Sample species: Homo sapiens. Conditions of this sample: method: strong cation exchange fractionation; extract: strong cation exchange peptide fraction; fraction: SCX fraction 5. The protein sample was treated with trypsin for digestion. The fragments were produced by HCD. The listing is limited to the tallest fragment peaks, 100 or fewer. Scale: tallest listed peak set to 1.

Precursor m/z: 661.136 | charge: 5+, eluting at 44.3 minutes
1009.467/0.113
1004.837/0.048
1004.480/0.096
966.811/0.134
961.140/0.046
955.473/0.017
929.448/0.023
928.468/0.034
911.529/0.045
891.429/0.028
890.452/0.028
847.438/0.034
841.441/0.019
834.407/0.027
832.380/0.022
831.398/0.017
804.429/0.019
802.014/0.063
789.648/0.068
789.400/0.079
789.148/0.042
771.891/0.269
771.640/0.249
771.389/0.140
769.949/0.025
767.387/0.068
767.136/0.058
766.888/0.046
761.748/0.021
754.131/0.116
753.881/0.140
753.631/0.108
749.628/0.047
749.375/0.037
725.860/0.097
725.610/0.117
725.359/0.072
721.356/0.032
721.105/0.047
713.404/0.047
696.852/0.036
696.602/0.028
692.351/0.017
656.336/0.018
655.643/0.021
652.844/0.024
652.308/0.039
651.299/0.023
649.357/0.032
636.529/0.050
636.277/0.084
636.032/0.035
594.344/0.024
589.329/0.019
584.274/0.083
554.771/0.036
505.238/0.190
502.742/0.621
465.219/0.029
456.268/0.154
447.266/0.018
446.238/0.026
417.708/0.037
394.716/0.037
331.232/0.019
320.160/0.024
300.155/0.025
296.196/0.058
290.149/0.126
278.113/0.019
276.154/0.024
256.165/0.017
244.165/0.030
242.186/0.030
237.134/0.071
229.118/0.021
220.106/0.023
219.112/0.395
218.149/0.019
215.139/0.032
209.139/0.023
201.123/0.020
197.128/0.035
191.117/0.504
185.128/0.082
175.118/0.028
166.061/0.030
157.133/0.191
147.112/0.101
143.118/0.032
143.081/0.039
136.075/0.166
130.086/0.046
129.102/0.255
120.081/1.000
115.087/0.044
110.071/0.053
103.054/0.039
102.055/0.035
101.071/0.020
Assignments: immonium Q 101.07 | immonium E 102.06 | immonium F 120.08 | y1-H2O+ 129.10 | y1-NH3+ 130.09 | y1+ 147.11 | a2+ 191.12 | b2+ 219.11 | internal AAL 256.17 | y2+ 276.15 | b3+ 290.15 | internal ALD 300.16 | y8-H2O++ 447.27 | y8++ 456.27 | y5+ 589.33 | y15+++ 594.34 | y11++ 649.36 | y12++ 713.40 | y13++ 769.95 | y20+++ 804.43 | y21+++ 847.44 | y22+++ 890.45 | y8+ 911.53 | y23+++ 928.47 | y24+++ 966.81
Best hit: FAALDNEEEDKEEEIIKEKEPPKQGKEK at M+1 (0.90)
Mods: none | Chemical formula: C143H230N36O53 | Theoretical neutral mass: 3299.6409 Da | Bonds covered: 15 of 27 | Protein match: ATP-binding cassette sub-family F member 1 (ABCF1, Q8NE71) | Protein positions: 193-220 | Species: Homo sapiens | Residues whose order the peaks leave open: F1-A2, E9-E13, E14-I15, E18-E20, P21-K23, Q24-K26